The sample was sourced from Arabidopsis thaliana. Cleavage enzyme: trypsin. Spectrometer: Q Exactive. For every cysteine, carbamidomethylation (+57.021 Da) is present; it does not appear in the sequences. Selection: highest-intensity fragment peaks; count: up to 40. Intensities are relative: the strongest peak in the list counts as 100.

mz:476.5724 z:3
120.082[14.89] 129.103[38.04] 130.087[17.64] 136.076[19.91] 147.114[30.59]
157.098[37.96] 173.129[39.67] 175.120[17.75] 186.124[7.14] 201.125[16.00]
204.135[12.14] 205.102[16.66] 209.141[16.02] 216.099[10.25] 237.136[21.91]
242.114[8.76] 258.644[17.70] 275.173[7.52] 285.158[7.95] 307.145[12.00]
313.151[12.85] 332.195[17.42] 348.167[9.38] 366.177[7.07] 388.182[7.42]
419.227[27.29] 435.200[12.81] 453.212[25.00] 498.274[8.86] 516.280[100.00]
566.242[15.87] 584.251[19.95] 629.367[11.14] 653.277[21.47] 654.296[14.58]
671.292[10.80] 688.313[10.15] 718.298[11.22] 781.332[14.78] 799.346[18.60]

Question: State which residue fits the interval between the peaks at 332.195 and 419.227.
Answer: With a residue mass of 87.032, serine (S) matches the gap of 87.032.

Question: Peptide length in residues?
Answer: The peptide has 14 residues.

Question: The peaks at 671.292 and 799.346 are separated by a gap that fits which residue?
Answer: The two peaks differ by 128.054; this matches glutamine (Q), residue mass 128.059.

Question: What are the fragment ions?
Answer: 147.114 y1 +K, 204.135 y2 +G, 275.173 y3 +A, 332.195 y4 +G, 419.227 y5 +S, 516.280 y6 +P, 258.644 y6^2, 629.367 y7 +L, 237.136 b2 +HV, 366.177 b3 +E, 453.212 b4 +S, 584.251 b5 +M, 671.292 b6 +S, 799.346 b7 +Q, 129.103 y1-H2O, 130.087 y1-NH3, 186.124 y2-H2O, 498.274 y6-H2O, 348.167 b3-H2O, 435.200 b4-H2O, 566.242 b5-H2O, 653.277 b6-H2O, 781.332 b7-H2O, 209.141 a2, 216.099 int SQ, 242.114 int PSG, 313.151 int PSGA

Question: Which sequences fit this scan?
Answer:
* HVESMSQLPSGAGK | high

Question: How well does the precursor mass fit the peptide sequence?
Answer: Calc. m/z 476.5698, error +5.5 ppm.

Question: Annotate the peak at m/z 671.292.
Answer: For m/z 671.292, the assignment is b6: the first 6 residues (HVESMS), charge 1+.

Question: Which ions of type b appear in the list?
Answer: b2, b3, b4, b5, b6 and b7.